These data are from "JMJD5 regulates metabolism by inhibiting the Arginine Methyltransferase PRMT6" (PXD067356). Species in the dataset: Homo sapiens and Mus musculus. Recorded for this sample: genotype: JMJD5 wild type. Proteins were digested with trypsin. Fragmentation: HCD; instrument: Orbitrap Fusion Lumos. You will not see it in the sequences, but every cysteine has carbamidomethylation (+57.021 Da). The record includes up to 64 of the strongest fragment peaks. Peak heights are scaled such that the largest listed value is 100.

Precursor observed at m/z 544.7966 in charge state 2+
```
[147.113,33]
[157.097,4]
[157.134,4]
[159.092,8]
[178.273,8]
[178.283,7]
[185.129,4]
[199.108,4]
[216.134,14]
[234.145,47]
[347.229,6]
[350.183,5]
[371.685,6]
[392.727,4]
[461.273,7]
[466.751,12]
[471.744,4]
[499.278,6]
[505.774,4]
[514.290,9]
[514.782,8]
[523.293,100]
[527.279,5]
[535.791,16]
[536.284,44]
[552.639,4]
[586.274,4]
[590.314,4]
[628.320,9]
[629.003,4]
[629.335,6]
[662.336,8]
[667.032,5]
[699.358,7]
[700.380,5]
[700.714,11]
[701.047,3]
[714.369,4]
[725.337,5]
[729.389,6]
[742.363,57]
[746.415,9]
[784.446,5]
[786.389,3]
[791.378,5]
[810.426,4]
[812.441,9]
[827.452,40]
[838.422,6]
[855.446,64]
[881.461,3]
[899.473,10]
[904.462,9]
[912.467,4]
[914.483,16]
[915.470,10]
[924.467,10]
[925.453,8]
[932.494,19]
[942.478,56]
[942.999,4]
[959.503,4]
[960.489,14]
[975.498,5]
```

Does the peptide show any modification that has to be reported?
Yes, it is modified: carbamylation on the N-terminus.

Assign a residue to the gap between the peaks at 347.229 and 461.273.
The gap equals 114.044 and corresponds to asparagine (N), which has a residue mass of 114.043.

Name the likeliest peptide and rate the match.
(+43.01)-LWRENLSK (90%)

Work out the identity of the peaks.
147.113 y1+
157.097 b1+
159.092 W immonium
216.134 y2-H2O+
234.145 y2+
347.229 y3+
371.685 b5++
461.273 y4+
466.751 y7++
471.744 b7++
499.278 b3+
535.791 prec-H2O++
536.284 prec-NH3++
586.274 internal WREN
590.314 y5+
628.320 b4+
714.369 a5+
725.337 b5-NH3+
729.389 y6-NH3+
742.363 b5+
746.415 y6+
827.452 a6+
838.422 b6-NH3+
855.446 b6+
914.483 y7-H2O+
915.470 y7-NH3+
924.467 b7-H2O+
925.453 b7-NH3+
932.494 y7+
942.478 b7+

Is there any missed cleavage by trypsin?
n = 1; after R3.

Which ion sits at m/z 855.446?
Ion b6+ is the peak at m/z 855.446: the first 6 residues (LWRENL), charge 1+.

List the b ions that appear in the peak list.
b1, b3, b4, b5, b6 and b7.